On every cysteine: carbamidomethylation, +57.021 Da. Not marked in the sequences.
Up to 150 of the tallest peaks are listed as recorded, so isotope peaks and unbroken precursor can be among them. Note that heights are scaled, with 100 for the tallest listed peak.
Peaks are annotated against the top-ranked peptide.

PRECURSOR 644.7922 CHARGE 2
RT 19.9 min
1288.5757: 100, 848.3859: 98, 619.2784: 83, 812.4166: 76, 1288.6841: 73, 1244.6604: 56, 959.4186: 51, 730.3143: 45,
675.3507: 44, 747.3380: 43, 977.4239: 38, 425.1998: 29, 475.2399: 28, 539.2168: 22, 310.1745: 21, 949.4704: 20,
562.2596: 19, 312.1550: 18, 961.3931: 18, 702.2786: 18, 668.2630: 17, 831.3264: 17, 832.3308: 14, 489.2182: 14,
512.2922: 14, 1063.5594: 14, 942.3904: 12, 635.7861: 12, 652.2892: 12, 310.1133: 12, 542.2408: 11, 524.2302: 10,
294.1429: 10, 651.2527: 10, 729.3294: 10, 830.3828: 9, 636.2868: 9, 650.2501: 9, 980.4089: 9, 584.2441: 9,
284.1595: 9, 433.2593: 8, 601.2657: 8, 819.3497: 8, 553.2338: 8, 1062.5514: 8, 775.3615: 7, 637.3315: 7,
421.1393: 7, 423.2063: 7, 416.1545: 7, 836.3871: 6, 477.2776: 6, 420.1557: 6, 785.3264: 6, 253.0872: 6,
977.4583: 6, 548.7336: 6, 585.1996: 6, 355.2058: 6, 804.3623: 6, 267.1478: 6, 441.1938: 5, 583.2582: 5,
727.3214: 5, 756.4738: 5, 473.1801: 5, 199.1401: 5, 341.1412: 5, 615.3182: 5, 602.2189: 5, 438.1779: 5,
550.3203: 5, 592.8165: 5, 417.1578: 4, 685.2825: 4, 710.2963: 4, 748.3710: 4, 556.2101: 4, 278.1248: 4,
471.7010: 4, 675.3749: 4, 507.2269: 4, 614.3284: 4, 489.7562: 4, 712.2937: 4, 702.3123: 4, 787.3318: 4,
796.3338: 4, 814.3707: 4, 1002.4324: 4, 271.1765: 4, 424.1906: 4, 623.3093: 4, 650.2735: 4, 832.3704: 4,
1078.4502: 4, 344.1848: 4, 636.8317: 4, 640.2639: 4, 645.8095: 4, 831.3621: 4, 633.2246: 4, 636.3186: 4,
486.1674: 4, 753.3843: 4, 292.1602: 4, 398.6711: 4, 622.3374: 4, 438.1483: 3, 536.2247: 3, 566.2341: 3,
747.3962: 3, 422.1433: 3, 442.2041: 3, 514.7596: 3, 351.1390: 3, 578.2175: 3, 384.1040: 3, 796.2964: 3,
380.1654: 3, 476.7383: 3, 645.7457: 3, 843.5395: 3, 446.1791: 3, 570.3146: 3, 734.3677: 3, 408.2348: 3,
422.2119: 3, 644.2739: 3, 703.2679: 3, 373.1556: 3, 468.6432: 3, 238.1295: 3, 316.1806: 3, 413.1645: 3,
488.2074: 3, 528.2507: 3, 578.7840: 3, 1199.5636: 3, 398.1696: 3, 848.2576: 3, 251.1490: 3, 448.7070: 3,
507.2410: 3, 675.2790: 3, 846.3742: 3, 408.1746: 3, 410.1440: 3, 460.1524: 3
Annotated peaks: 310.17 y2, 425.20 y3, 562.26 y4, 619.28 y5, 747.34 y6, 848.39 y7, 977.42 y8, 489.22 y8++, 312.16 b3, 441.19 b4, 542.24 b5, 727.32 b7, 408.17 y3-NH3, 601.27 y5-H2O, 729.33 y6-H2O, 730.31 y6-NH3, 830.38 y7-H2O, 831.36 y7-NH3, 959.42 y8-H2O, 294.14 b3-H2O, 524.23 b5-H2O, 652.29 b6-H2O, 710.30 b7-NH3, 846.37 b8-H2O, 961.39 b9-H2O, 284.16 a3, 635.79 precursor-H2O++, 1288.58 precursor, 310.11 int GHD, 416.15 int HDY, 424.19 int TQGH, 636.29 precursor-H2O++ isotope, 832.37 y7-NH3 isotope
Assignment: [-17.0265]-QSIETQGHDYK (confidence 99%)
PTMs: cyclisation to pyroglutamate on the N-terminus | Elemental formula: C55H81N15O21 | Error: -2.6 ppm | Explained intensity: 45% | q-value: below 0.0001 | Observed mass: 1287.570 Da | Stretches of unproven order: Q1-I3, Y10-K11

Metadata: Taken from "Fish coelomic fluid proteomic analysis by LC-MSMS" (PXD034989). Proteins were digested with trypsin. MS instrument: timsTOF Pro.